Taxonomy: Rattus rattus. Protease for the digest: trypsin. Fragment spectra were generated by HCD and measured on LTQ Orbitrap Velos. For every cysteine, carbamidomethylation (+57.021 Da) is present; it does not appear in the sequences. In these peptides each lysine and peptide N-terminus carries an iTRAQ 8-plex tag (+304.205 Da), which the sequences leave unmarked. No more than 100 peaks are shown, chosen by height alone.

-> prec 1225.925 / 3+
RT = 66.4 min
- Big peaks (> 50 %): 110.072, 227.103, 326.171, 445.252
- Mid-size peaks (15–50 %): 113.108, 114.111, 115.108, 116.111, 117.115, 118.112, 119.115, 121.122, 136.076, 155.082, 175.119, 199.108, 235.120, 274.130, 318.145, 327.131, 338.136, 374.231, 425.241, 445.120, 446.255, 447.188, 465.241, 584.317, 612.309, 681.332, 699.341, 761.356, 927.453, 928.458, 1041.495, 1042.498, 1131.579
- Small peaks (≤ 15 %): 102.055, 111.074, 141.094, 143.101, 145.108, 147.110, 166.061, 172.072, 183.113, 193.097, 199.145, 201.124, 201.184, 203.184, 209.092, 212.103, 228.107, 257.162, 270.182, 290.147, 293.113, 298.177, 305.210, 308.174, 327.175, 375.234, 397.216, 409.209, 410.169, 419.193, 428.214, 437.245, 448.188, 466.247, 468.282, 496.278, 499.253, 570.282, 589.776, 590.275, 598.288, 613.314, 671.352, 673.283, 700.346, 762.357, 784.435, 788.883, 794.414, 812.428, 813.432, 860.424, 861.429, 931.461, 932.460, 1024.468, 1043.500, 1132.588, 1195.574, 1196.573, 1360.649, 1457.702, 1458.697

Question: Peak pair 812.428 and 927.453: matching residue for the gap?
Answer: They sit 115.025 apart, and that matches aspartate (D) (residue mass 115.027).

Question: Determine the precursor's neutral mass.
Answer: That works out to 3674.753 Da: (m/z − 1.00728) × 3.

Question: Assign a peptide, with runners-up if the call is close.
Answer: CFSIDNPGYEPEVVAVHPGGDTVAVGGSDGNVR
Match probability: 0.99

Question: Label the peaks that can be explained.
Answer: 102.055 = immonium E, 110.072 = immonium H, 111.074 = immonium H iso1, 113.108 = reporter, 114.111 = reporter, 115.108 = reporter, 116.111 = reporter, 117.115 = reporter, 118.112 = reporter, 119.115 = reporter, 121.122 = reporter, 136.076 = immonium Y, 155.082 = int PG, 172.072 = int GN, 175.119 = y1, 183.113 = int SI-18, 199.108 = int EP-28, 199.145 = int VV, 201.124 = int SI, 209.092 = int EP-18, 212.103 = int NP, 227.103 = int EP, 228.107 = int EP iso1, 235.120 = int HP, 257.162 = y2-17, 270.182 = int VVA, 293.113 = int YE, 305.210 = cleaved tag, 308.174 = int AVH, 318.145 = int PGY, 326.171 = int PEV, 327.131 = int DNP, 327.175 = int PEV iso1, 425.241 = int PEVV, 437.245 = a1, 445.252 = y4, 446.255 = y4 iso1, 447.188 = int PGYE, 448.188 = int PGYE iso1, 465.241 = b1, 466.247 = b1 iso1, 496.278 = int PEVVA, 584.317 = a2, 612.309 = b2, 613.314 = b2 iso1, 671.352 = a3, 673.283 = int PGYEPE, 681.332 = b3-18, 699.341 = b3, 700.346 = b3 iso1, 761.356 = y8, 762.357 = y8 iso1, 784.435 = a4, 788.883 = y17-18^2+, 794.414 = b4-18, 812.428 = b4, 813.432 = b4 iso1, 860.424 = y9, 861.429 = y9 iso1, 927.453 = b5, 928.458 = b5 iso1, 931.461 = y10, 932.460 = y10 iso1, 1024.468 = b6-17, 1041.495 = b6, 1042.498 = b6 iso1, 1043.500 = b6 iso2, 1131.579 = y12, 1132.588 = y12 iso1, 1195.574 = b8, 1196.573 = b8 iso1, 1360.649 = y15, 1457.702 = y16, 1458.697 = y16 iso1

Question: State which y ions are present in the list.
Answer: y1, y4, y8, y9, y10, y12, y15 and y16.

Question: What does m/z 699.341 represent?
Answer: The ion at m/z 699.341 is b3, corresponding to the first 3 residues (CFS), charge 1+.